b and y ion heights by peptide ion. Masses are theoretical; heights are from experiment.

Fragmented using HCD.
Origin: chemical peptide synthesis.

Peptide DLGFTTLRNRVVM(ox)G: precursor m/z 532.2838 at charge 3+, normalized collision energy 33
683.867|999 [y12²⁺]
229.118|130 [b2]
581.822|120 [y10²⁺]
655.356|110 [y11²⁺]
286.140|30 [b3]
223.075|20 [y2]
531.298|20 [y9²⁺]

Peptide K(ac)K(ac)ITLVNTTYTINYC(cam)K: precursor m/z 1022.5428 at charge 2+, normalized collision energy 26
341.218|999 [b2]
1277.583|929 [y10]
1590.783|729 [y13]
454.302|719 [b3]
1376.651|669 [y11]
1703.867|529 [y14]
584.250|390 [y4]
555.350|310 [b4]
1489.736|310 [y12]
798.381|270 [y6]
1163.540|220 [y9]
767.503|210 [b6]
668.434|200 [b5]
1062.492|170 [y8]
697.334|160 [y5]
307.143|150 [y2]
961.445|150 [y7]
470.207|100 [y3]
881.545|30 [b7]
982.593|30 [b8]

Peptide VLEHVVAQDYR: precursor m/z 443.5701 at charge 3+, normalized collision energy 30
338.182|999 [y2]
751.373|619 [y6]
652.305|549 [y5]
578.330|420 [b5]
479.261|390 [b4]
175.119|380 [y1]
494.254|340 [y8²⁺]
850.442|320 [y7]
581.268|280 [y4]
453.209|260 [y3]
615.317|220 [y10²⁺]
558.775|130 [y9²⁺]
677.398|80 [b6]
748.435|70 [b7]
213.160|60 [b2]
227.108|50 [y3²⁺]
987.501|40 [y8]
240.134|30 [b4²⁺]

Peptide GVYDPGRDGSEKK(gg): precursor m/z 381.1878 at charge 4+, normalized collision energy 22
544.278|999 [y9²⁺]
363.188|270 [y9³⁺]
601.792|90 [y10²⁺]
157.097|80 [b2]
455.885|40 [y11³⁺]
495.752|30 [y8²⁺]
261.156|20 [y1]
401.530|20 [y10³⁺]

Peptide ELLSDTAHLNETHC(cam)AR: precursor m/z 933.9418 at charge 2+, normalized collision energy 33
1000.463|999 [y8]
887.379|989 [y7]
1137.522|989 [y9]
756.336|559 [y13²⁺]
243.134|509 [b2]
569.265|509 [y9²⁺]
812.878|490 [y14²⁺]
644.293|480 [y5]
1208.559|470 [y10]
1511.666|420 [y13]
655.307|350 [y11²⁺]
867.421|310 [b8]
543.246|280 [y4]
406.187|230 [y3]
175.119|210 [y1]
773.336|210 [y6]
1309.607|210 [y11]
1424.634|200 [y12]
604.783|190 [y10²⁺]
869.420|190 [y15²⁺]
712.820|160 [y12²⁺]
980.505|140 [b9]
246.156|130 [y2]
1223.590|130 [b11]
1324.638|80 [b12]
659.325|70 [b6]

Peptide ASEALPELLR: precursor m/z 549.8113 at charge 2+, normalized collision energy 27
627.382|999 [y5]
359.156|200 [b4]
740.466|180 [y6]
811.504|180 [y7]
288.119|130 [b3]
314.195|80 [y5²⁺]
472.240|80 [b5]
940.546|80 [y8]
159.076|70 [b2]
175.119|20 [y1]
370.737|20 [y6²⁺]
401.287|20 [y3]
530.330|20 [y4]